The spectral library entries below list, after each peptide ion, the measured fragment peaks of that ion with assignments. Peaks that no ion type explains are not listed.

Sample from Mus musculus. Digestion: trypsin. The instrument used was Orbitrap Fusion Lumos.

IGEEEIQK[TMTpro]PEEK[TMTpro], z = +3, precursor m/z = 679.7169
    806.456 (int. 100) (y4+)
    305.214 (int. 71) (whole tag)
    451.319 (int. 67) (y1+)
    316.113 (int. 35) (internal GEE)
    580.361 (int. 25) (y2+)
    1238.757 (int. 18) (y5+)
    445.156 (int. 18) (internal GEEE)
    171.112 (int. 15) (b2+)
    709.404 (int. 13) (y3+)
    298.103 (int. 12) (internal GEE-H2O)
    300.155 (int. 11) (b3+)
    562.351 (int. 10) (y2-H2O+)
    558.239 (int. 9) (b5+)
    429.197 (int. 7) (b4+)
    674.451 (int. 6) (internal IQK[TMTpro])
    411.187 (int. 6) (b4-H2O+)
    530.245 (int. 6) (a5+)
    370.124 (int. 6) (internal EEE-H2O)
    388.134 (int. 5) (internal EEE)
    683.911 (int. 5) (y6++)
    540.229 (int. 5) (b5-H2O+)
Confidence: almost certain, 99%

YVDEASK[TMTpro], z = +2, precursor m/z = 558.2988
    136.075 (int. 100) (imm. Y)
    235.144 (int. 73) (a2+)
    538.351 (int. 47) (y2+)
    609.388 (int. 26) (y3+)
    451.319 (int. 25) (y1+)
    245.076 (int. 20) (internal DE)
    853.457 (int. 18) (y5+)
    217.081 (int. 12) (internal DE-CO)
    263.138 (int. 12) (b2+)
    378.165 (int. 11) (b3+)
    316.113 (int. 9) (internal DEA)
    305.214 (int. 8) (whole tag)
    738.430 (int. 7) (y4+)
    215.102 (int. 6) (internal VD)
    720.420 (int. 3) (y4-H2O+)
    344.145 (int. 3) (internal VDE)
    201.087 (int. 2) (internal EA)
    187.107 (int. 2) (internal VD-CO)
    835.446 (int. 2) (y5-H2O+)
    591.377 (int. 2) (y3-H2O+)
    520.341 (int. 1) (y2-H2O+)
Confidence: almost certain, 98%